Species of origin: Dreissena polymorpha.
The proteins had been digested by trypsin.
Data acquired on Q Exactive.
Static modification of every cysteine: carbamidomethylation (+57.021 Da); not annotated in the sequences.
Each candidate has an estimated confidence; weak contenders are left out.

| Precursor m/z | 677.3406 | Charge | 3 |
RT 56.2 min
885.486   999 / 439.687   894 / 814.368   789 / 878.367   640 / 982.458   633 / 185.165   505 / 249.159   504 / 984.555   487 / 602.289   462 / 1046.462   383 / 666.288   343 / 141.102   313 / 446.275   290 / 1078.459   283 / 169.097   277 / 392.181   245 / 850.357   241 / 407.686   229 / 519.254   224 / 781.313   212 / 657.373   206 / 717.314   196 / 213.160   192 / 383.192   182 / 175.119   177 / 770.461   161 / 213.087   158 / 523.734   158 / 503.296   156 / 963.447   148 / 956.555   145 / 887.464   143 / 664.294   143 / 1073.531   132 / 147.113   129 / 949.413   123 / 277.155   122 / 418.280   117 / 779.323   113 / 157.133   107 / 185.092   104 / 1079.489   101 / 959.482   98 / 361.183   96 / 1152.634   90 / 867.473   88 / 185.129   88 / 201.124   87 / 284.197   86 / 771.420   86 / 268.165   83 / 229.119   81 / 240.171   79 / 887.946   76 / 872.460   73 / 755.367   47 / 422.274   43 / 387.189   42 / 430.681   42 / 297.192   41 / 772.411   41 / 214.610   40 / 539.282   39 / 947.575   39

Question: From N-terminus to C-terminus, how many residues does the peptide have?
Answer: 20 residues in total.

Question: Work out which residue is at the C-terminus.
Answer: Arginine [R].

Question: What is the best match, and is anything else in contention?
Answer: KGFIGPGIDVPAPDM(+15.99)GTGER - 0.99

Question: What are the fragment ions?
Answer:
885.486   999 b9 / 439.687   894 y8++ / 814.368   789 y8-CH4SO / 878.367   640 y8 / 982.458   633 y10-CH4SO / 185.165   505 ? / 249.159   504 ? / 984.555   487 b10 / 602.289   462 y6-CH4SO / 1046.462   383 y10 / 666.288   343 y6 / 141.102   313 ? / 446.275   290 b4 / 1078.459   283 ? / 169.097   277 b2-NH3 / 392.181   245 ? / 850.357   241 ? / 407.686   229 y8-CH4SO++ / 519.254   224 y5 / 781.313   212 y7 / 657.373   206 b7 / 717.314   196 y7-CH4SO / 213.160   192 ? / 383.192   182 int PGID / 175.119   177 y1 / 770.461   161 b8 / 213.087   158 int PD / 523.734   158 y10++ / 503.296   156 b5 / 963.447   148 ? / 956.555   145 a10 / 887.464   143 ? / 664.294   143 ? / 1073.531   132 ? / 147.113   129 ? / 949.413   123 y9 / 277.155   122 ? / 418.280   117 a4 / 779.323   113 ? / 157.133   107 ? / 185.092   104 int PD-CO / 1079.489   101 ? / 959.482   98 ? / 361.183   96 y3 / 1152.634   90 b12 / 867.473   88 b9-H2O / 185.129   88 ? / 201.124   87 int ID-CO / 284.197   86 ? / 771.420   86 ? / 268.165   83 int IGP / 229.119   81 int ID / 240.171   79 ? / 887.946   76 ? / 872.460   73 ? / 755.367   47 y15-H2O++ / 422.274   43 ? / 387.189   42 ? / 430.681   42 y8-H2O++ / 297.192   41 ? / 772.411   41 ? / 214.610   40 ? / 539.282   39 ? / 947.575   39 ?

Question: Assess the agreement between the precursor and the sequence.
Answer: The error is +3.0 ppm relative to the theoretical m/z of 677.3386.

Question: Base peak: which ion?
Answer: For m/z 885.486, the assignment is b9: the first 9 residues (KGFIGPGID), charge 1+.

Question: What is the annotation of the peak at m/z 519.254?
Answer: The ion y5 gives the peak at m/z 519.254; it corresponds to the last 5 residues (GTGER), charge 1+.